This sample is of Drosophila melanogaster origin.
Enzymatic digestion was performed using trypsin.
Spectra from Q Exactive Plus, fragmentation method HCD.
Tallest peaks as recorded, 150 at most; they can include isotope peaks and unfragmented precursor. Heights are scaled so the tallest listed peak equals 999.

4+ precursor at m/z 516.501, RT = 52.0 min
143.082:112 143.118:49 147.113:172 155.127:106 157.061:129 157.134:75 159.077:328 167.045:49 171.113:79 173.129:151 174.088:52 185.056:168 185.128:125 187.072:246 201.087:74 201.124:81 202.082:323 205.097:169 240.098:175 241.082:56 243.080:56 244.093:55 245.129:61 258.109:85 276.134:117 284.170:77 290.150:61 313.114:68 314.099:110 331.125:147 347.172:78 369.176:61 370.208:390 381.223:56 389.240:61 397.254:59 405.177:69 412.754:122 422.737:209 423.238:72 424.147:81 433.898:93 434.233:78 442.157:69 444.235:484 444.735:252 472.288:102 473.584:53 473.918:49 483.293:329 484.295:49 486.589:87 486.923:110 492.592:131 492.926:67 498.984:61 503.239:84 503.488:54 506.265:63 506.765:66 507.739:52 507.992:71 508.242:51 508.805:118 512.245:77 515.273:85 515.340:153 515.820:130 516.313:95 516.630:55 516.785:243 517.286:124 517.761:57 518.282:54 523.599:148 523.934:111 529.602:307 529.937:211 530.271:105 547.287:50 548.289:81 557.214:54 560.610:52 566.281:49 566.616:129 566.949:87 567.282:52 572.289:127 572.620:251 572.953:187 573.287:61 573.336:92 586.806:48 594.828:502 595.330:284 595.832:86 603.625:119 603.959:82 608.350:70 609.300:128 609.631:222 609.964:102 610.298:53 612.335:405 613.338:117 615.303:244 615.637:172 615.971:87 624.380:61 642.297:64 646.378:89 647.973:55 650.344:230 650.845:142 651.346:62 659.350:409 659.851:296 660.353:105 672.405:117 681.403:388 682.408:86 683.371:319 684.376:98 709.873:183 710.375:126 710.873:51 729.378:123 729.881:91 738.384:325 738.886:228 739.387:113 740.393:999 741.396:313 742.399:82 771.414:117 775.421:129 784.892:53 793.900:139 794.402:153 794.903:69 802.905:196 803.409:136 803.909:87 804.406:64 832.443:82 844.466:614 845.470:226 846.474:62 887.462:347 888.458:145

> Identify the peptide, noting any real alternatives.
SNEQEGTEGDKIEKELEK [0.99]

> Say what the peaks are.
147.113 is y1, 389.240 is y3, 518.282 is y4, 646.378 is y5, 775.421 is y6, 508.805 is y8 2+, 594.828 is y10 2+, 659.350 is y11 2+, 709.873 is y12 2+, 473.584 is y12 3+, 738.384 is y13 2+, 492.592 is y13 3+, 802.905 is y14 2+, 202.082 is b2, 331.125 is b3, 650.344 is y11-H2O 2+, 729.378 is y13-H2O 2+, 793.900 is y14-H2O 2+, 185.056 is b2-NH3, 313.114 is b3-H2O, 314.099 is b3-NH3, 442.157 is b4-NH3, 174.088 is a2, 512.245 is p-NH3 4+, 473.918 is y12 3+ iso1, 492.926 is y13 3+ iso1, 595.330 is y10 2+ iso1, 595.832 is y10 2+ iso2, 650.845 is y11-H2O 2+ iso1, 651.346 is y11-H2O 2+ iso2, 659.851 is y11 2+ iso1, 660.353 is y11 2+ iso2, 710.375 is y12 2+ iso1, 710.873 is y12 2+ iso2, 729.881 is y13-H2O 2+ iso1, 738.886 is y13 2+ iso1, 739.387 is y13 2+ iso2, 794.402 is y14-H2O 2+ iso1, 794.903 is y14-H2O 2+ iso2, 803.409 is y14 2+ iso1, 803.909 is y14 2+ iso2, 804.406 is y14 2+ iso3

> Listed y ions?
y1, y3, y4, y5, y6, y8, y10, y11, y12, y13 and y14.

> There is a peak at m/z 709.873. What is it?
The ion at m/z 709.873 is y12 2+, corresponding to the last 12 residues (TEGDKIEKELEK), charge 2+.